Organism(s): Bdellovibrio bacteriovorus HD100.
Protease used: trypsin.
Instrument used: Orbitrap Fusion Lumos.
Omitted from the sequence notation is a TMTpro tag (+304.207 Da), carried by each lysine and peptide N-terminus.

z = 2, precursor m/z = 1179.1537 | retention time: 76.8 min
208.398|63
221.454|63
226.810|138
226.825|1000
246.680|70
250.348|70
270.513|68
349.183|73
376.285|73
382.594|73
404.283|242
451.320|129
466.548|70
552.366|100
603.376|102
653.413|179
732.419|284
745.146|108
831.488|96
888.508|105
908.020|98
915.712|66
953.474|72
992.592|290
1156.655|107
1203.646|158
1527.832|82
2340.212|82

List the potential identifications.
VAQEVGWQYPEITTK, 99%

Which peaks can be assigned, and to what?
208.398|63 ?
221.454|63 ?
226.810|138 ?
226.825|1000 ?
246.680|70 ?
250.348|70 ?
270.513|68 ?
349.183|73 ?
376.285|73 a(1)
382.594|73 ?
404.283|242 b(1)
451.320|129 y(1)
466.548|70 ?
552.366|100 y(2)
603.376|102 b(3)
653.413|179 y(3)
732.419|284 b(4)
745.146|108 ?
831.488|96 b(5)
888.508|105 b(6)
908.020|98 ?
915.712|66 ?
953.474|72 ?
992.592|290 y(6)
1156.655|107 ?
1203.646|158 ?
1527.832|82 ?
2340.212|82 ?